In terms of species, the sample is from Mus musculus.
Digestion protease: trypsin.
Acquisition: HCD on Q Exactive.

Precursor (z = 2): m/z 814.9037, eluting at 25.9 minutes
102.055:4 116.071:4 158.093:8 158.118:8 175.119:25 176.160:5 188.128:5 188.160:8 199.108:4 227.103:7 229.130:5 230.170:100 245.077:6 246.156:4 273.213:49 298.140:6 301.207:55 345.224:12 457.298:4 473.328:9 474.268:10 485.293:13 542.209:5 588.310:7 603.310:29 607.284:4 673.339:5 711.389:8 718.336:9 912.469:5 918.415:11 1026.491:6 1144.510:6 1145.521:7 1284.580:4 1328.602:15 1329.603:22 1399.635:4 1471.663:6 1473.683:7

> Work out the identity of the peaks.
{"Imm-E": 102.055, "y1-NH3+": 158.093, "y1+": 175.119, "internal-PE-CO": 199.108, "internal-PE": 227.103, "y2-NH3+": 229.130, "whole tag": 230.170, "internal-ED": 245.077, "y2+": 246.156, "a1+": 273.213, "internal-PEA": 298.140, "b1+": 301.207, "y3+": 345.224, "a3+": 457.298, "y4+": 474.268, "b3+": 485.293, "internal-PEAED": 542.209, "y5+": 603.310, "b5+": 711.389, "y6+": 718.336, "y8+": 918.415, "b8+": 1026.491, "y10+": 1144.510, "y10+ isotope": 1145.521, "b10+": 1284.580, "y12+": 1328.602, "y12+ isotope": 1329.603}

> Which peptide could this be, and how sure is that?
* [TMT6plex]-APSPEAEDEEVAR	almost certain, 99%

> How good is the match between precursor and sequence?
Computed m/z 814.9019, giving +2.2 ppm error.

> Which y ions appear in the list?
y1, y2, y3, y4, y5, y6, y8, y10 and y12.